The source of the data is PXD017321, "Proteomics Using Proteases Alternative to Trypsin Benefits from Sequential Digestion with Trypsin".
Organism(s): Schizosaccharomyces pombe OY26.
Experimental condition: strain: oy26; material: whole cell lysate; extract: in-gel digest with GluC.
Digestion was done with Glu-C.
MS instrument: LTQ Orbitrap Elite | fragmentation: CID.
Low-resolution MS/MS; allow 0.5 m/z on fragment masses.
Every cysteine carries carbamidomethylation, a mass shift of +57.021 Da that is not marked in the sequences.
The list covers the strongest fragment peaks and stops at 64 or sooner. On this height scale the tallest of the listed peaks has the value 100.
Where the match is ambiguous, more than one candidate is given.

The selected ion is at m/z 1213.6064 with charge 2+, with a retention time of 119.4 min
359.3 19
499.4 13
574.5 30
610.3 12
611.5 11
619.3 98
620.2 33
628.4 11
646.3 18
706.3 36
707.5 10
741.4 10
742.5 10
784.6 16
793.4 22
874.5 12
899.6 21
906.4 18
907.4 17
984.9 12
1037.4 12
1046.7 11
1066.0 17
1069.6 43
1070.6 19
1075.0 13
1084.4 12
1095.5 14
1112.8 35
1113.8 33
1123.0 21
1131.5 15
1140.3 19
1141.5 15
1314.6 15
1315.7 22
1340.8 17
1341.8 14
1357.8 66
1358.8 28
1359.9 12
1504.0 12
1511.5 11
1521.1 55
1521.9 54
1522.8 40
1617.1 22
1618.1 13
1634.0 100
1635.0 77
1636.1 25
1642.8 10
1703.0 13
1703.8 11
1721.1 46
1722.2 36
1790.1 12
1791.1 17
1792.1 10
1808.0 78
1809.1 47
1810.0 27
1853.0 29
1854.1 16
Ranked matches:
1. GLFKQPIDNVNMYLSSPNFLE [99%]
Chemical formula: C111H168N26O33S
Protein: Ubiquitin-activating enzyme E1 1 (ptr3, O94609)
Location: 615-635
Organism: Schizosaccharomyces pombe
Precursor neutral mass: 2425.198 Da
Stretches of unproven order: G1-Q5, P6-I7, N9-V10, N11-M12, P17-L20
Fragment matches: 574.5 -> b5, 619.3 -> y5, 620.2 -> y5 isotope, 706.3 -> y6, 707.5 -> y6 isotope, 784.6 -> b7, 793.4 -> y7, 899.6 -> b8, 906.4 -> y8, 1069.6 -> y9, 1070.6 -> y9 isotope, 1112.8 -> b10, 1140.3 -> b20 2+, 1314.6 -> y11, 1340.8 -> b12-NH3, 1341.8 -> b12-NH3 isotope, 1357.8 -> b12, 1358.8 -> b12 isotope, 1504.0 -> b13-NH3, 1521.1 -> b13, 1617.1 -> b14-NH3, 1618.1 -> b14-NH3 isotope, 1634.0 -> b14, 1635.0 -> b14 isotope, 1642.8 -> y14, 1703.0 -> b15-H2O, 1721.1 -> b15, 1722.2 -> b15 isotope, 1790.1 -> b16-H2O, 1791.1 -> b16-NH3, 1792.1 -> b16-NH3 isotope, 1808.0 -> b16, 1809.1 -> b16 isotope, 1853.0 -> y16, 1854.1 -> y16 isotope